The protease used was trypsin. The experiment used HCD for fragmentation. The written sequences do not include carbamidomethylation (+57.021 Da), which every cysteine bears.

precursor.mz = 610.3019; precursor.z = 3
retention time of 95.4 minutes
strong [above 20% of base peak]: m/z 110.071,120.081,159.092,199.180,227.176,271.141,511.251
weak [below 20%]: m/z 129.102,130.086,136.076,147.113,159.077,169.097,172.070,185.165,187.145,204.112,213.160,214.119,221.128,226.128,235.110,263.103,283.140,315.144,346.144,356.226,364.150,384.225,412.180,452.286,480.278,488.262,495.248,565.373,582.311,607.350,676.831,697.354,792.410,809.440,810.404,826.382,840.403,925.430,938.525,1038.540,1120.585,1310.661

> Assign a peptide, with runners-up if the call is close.
1. FDTLWQLVEHYSYK, 0.99

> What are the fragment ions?
y1 147.11, y6 826.38, y7 925.43, y8 1038.54, y10²⁺ 676.83, b2 263.10, b3 364.15, y1-H2O 129.10, y1-NH3 130.09, y8-NH3²⁺ 511.25, b3-H2O 346.14, a2 235.11, internal LV-CO 185.17, internal LV 213.16, internal WQ 315.14, imm(H) 110.07, imm(F) 120.08, imm(Y) 136.08, imm(W) 159.09